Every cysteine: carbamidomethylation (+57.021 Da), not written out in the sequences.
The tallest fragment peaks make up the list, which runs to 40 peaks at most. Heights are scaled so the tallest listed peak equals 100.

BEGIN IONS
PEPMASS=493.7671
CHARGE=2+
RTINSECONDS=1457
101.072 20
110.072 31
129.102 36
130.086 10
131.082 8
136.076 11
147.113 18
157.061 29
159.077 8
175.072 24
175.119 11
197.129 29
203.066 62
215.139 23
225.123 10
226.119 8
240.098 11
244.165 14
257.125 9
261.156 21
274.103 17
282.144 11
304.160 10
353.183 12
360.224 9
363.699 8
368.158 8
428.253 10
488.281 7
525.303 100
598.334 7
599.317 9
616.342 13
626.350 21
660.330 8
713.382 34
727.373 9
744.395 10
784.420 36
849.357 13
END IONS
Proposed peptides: {"ELQQQVNK": "99%"}
Modified residues: none; Elemental formula: C41H71N13O15; Monoisotopic mass: 985.5193 Da; Mass error: +0.4 ppm; Intensity explained: 28%; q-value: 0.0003; Protein's organism: Mus musculus; Precursor neutral mass: 985.520 Da
Ion assignments: 147.113 -> y1; 261.156 -> y2; 360.224 -> y3; 488.281 -> y4; 616.342 -> y5; 744.395 -> y6; 129.102 -> y1-H2O; 130.086 -> y1-NH3; 599.317 -> y5-NH3; 727.373 -> y6-NH3; 225.123 -> b2-H2O; 353.183 -> b3-H2O; 215.139 -> a2; 101.072 -> Q immonium

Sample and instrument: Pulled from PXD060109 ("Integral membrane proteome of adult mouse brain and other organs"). The sample under study is from Mus musculus. The proteins underwent trypsin digestion.